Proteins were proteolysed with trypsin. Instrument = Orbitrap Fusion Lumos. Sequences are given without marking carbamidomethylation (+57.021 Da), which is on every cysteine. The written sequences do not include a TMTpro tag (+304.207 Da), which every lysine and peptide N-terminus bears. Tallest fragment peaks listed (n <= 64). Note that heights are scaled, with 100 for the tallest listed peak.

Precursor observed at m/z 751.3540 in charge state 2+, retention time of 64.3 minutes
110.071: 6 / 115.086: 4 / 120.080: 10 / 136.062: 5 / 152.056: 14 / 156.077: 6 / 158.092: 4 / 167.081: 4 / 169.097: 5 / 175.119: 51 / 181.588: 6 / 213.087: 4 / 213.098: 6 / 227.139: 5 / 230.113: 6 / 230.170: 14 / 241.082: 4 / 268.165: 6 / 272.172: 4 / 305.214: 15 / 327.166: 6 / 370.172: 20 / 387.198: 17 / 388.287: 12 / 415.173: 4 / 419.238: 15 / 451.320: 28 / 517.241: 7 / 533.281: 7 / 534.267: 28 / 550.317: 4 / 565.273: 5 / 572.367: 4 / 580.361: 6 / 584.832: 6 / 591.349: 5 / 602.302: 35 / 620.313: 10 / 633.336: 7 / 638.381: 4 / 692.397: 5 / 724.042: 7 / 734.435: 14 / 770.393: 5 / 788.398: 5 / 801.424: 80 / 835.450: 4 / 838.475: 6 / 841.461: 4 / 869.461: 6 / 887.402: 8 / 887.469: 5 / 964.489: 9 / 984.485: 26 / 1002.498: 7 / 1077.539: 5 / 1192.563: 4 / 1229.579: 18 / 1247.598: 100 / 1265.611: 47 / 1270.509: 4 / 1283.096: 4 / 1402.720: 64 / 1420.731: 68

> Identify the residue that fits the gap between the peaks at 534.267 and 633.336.
Between the peaks lies a gap of 99.069, matching valine (V), for which the residue mass is 99.068.

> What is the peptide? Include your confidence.
DNS[Phospho]PAVFPDR (0.99)

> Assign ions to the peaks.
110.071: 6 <n/a> / 115.086: 4 <n/a> / 120.080: 10 <immonium F> / 136.062: 5 <n/a> / 152.056: 14 <n/a> / 156.077: 6 <n/a> / 158.092: 4 <y1-NH3> / 167.081: 4 <n/a> / 169.097: 5 <n/a> / 175.119: 51 <y1> / 181.588: 6 <n/a> / 213.087: 4 <n/a> / 213.098: 6 <n/a> / 227.139: 5 <n/a> / 230.113: 6 <n/a> / 230.170: 14 <n/a> / 241.082: 4 <n/a> / 268.165: 6 <int PAV> / 272.172: 4 <n/a> / 305.214: 15 <whole tag> / 327.166: 6 <n/a> / 370.172: 20 <y3-NH3> / 387.198: 17 <y3> / 388.287: 12 <n/a> / 415.173: 4 <n/a> / 419.238: 15 <n/a> / 451.320: 28 <n/a> / 517.241: 7 <y4-NH3> / 533.281: 7 <n/a> / 534.267: 28 <y4> / 550.317: 4 <n/a> / 565.273: 5 <n/a> / 572.367: 4 <n/a> / 580.361: 6 <n/a> / 584.832: 6 <n/a> / 591.349: 5 <n/a> / 602.302: 35 <n/a> / 620.313: 10 <n/a> / 633.336: 7 <y5> / 638.381: 4 <n/a> / 692.397: 5 <n/a> / 724.042: 7 <n/a> / 734.435: 14 <n/a> / 770.393: 5 <n/a> / 788.398: 5 <n/a> / 801.424: 80 <y7> / 835.450: 4 <n/a> / 838.475: 6 <n/a> / 841.461: 4 <n/a> / 869.461: 6 <n/a> / 887.402: 8 <n/a> / 887.469: 5 <n/a> / 964.489: 9 <n/a> / 984.485: 26 <y9-H3PO4> / 1002.498: 7 <n/a> / 1077.539: 5 <n/a> / 1192.563: 4 <n/a> / 1229.579: 18 <n/a> / 1247.598: 100 <n/a> / 1265.611: 47 <n/a> / 1270.509: 4 <n/a> / 1283.096: 4 <n/a> / 1402.720: 64 <n/a> / 1420.731: 68 <n/a>